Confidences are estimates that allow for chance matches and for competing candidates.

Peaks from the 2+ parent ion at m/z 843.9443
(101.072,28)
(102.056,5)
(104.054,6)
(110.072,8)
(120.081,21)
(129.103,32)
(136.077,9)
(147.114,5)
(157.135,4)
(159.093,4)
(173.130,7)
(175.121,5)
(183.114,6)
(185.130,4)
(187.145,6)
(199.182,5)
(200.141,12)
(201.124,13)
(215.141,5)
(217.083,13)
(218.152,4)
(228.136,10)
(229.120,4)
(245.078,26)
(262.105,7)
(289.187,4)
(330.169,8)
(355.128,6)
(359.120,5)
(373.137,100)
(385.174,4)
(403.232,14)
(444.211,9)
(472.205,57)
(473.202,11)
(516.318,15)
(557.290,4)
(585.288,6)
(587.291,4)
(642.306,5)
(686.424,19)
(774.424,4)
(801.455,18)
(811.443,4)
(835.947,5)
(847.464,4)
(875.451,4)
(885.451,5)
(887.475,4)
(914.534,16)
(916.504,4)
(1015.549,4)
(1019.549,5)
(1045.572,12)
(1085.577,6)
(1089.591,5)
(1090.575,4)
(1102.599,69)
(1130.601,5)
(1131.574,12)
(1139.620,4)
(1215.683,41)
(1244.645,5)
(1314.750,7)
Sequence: DEQVIGMIDGILNAAK
Confidence in the match: 99%
Modifications: none | Calculated mass: 1685.8658 Da | Precursor mass error: +4.9 ppm | Explained intensity: 73% | Protein match: H(2)/formate:CoB-CoM heterodisulfide,ferredoxin reductase subunit A (hdrA, Q6LWL2) | Species: Methanococcus maripaludis
Explained peaks:
- 101.072: Imm-Q
- 102.056: Imm-E
- 104.054: Imm-M
- 129.103: y1-H2O
- 147.114: y1
- 200.141: y2-H2O
- 201.124: y2-NH3
- 217.083: a2
- 218.152: y2
- 228.136: int. QV
- 229.120: int. ID
- 245.078: b2
- 289.187: y3
- 355.128: b3-H2O
- 373.137: b3
- 403.232: y4
- 444.211: a4
- 472.205: b4
- 516.318: y5
- 585.288: b5
- 642.306: b6
- 686.424: y7
- 801.455: y8
- 914.534: y9
- 1045.572: y10
- 1085.577: y11-NH3
- 1102.599: y11
- 1215.683: y12
- 1314.750: y13

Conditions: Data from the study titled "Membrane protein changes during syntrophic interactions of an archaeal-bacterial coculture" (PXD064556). Species in the dataset: Nitratidesulfovibrio vulgaris str. Hildenborough and Methanococcus maripaludis S2. Sample conditions: material: whole cells; medium: CCMA medium, anaerobic, 37 °C; time: stationary phase. Protein digestion was performed with trypsin. The fragmentation method was HCD, and the measurements were made on Orbitrap Exploris 480.